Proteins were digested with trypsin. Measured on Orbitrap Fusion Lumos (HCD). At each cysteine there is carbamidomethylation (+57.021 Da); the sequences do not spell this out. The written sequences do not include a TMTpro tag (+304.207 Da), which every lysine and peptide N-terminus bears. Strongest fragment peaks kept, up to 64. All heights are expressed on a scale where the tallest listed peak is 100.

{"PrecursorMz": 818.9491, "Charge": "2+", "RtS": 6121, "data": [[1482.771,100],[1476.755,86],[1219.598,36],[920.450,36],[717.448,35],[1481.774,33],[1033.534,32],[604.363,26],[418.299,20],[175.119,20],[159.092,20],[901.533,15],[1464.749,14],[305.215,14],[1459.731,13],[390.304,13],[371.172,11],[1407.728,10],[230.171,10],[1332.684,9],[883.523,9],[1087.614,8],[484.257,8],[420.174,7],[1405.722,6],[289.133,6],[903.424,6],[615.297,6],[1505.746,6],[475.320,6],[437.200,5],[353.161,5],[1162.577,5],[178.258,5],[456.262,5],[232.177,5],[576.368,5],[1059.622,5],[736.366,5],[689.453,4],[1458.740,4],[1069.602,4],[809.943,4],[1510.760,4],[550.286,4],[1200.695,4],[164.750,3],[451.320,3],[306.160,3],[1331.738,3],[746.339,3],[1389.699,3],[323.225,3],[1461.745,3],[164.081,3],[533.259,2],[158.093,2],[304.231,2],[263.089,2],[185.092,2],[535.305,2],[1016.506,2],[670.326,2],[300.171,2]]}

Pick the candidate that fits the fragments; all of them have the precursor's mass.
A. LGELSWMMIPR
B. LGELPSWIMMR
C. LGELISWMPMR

B. Matches (b and y ions) = 9 for A, 17 for B and 11 for C.

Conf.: 99%
Fragment annotation:
- y1-17, 158.09
- W immonium, 159.09
- y1, 175.12
- internal PS, 185.09
- internal MM, 263.09
- y2-17, 289.13
- internal WI, 300.17
- intact tag, 305.22
- y2, 306.16
- internal PSW-18, 353.16
- internal PSW, 371.17
- a1, 390.30
- b1, 418.30
- y3-17, 420.17
- y3, 437.20
- b2, 475.32
- internal LPSW, 484.26
- y4-17, 533.26
- y4, 550.29
- a3, 576.37
- b3, 604.36
- internal PSWIM, 615.30
- a4, 689.45
- b4, 717.45
- y5, 736.37
- internal PSWIMM, 746.34
- p-18^2, 809.94
- b6-18, 883.52
- b6, 901.53
- y7-17, 903.42
- y7, 920.45
- y8-17, 1016.51
- y8, 1033.53
- a7, 1059.62
- b7-18, 1069.60
- b7, 1087.61
- y9, 1162.58
- b8, 1200.70
- y10, 1219.60
- b9, 1331.74